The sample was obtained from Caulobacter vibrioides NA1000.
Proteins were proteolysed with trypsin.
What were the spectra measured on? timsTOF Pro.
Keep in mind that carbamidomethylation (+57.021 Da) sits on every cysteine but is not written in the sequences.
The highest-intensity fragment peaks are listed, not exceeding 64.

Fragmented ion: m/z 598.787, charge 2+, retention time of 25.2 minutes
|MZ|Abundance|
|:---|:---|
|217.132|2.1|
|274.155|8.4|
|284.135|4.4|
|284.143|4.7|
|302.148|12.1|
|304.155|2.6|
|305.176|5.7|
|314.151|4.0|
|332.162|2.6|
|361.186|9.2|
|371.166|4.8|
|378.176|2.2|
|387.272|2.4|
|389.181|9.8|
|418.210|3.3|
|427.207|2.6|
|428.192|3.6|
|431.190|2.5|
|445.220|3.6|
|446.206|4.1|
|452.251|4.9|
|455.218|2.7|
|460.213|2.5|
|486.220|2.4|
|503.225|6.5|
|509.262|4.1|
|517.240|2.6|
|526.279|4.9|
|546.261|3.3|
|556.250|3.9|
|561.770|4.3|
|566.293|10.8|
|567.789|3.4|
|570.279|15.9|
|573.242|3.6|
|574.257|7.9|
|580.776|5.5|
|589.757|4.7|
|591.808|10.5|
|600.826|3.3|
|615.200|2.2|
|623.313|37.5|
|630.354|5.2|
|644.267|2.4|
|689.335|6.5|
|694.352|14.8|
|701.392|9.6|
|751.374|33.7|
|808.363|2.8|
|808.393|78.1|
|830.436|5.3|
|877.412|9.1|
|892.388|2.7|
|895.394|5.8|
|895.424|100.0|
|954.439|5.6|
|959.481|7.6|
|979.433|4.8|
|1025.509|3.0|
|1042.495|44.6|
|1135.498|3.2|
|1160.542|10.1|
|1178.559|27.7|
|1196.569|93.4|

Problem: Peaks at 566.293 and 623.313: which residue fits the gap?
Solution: The gap comes to 57.020. The residue that fits is glycine (G), residue mass 57.021.

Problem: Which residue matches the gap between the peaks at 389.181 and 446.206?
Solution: The interval measures 57.025 and matches glycine (G), residue mass 57.021.

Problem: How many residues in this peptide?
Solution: 14 residues long.

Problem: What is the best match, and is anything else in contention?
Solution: GPFSGGAGGGFSAK, 99%

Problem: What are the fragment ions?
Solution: 274.155 -> a3, 284.143 -> b3-H2O, 302.148 -> b3, 305.176 -> y3, 314.151 -> int PFS-H2O, 332.162 -> int PFS, 361.186 -> a4, 371.166 -> b4-H2O, 389.181 -> b4, 418.210 -> a5, 428.192 -> b5-H2O, 446.206 -> b5, 452.251 -> y4, 503.225 -> b6, 517.240 -> int PFSGGA, 556.250 -> b7-H2O, 561.770 -> y13-NH3++, 566.293 -> y6, 570.279 -> y13++, 574.257 -> b7, 623.313 -> y7, 694.352 -> y8, 751.374 -> y9, 808.393 -> y10, 877.412 -> y11-H2O, 892.388 -> b11, 895.424 -> y11, 979.433 -> b12, 1042.495 -> y12, 1196.569 -> prec

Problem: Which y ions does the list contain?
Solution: y3, y4, y6, y7, y8, y9, y10, y11, y12 and y13.

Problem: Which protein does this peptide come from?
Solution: DnaJ-class molecular chaperone (CCNA_02860, A0A0H3CBN0), residues 130 to 143.